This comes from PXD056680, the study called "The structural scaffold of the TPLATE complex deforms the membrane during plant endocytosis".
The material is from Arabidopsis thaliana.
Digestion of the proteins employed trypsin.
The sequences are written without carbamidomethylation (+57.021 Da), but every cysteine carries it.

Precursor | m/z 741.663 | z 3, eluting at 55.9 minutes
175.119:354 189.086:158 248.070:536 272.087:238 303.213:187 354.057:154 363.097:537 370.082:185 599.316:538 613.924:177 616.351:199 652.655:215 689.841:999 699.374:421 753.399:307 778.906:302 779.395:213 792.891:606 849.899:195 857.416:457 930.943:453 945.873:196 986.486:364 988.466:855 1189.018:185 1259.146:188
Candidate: SCDFETEQTCVLHSPEKR (confidence 90%)
Mods: only the fixed ones
Molecular formula: C91H143N27O34S2
Calculated mass: 2221.9732 Da
Bonds covered: 7 of 17
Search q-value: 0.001
Observed mass: 2221.967 Da
Residues whose order the peaks leave open: S1-C2, T6-L12, H13-E16
Marked peaks:
y1	175.119
b2	248.070
y2	303.213
b3	363.097
y5-NH3	599.316
y6	753.399
y13 2+	792.891
y14 2+	857.416
y15 2+	930.943
y16 2+	988.466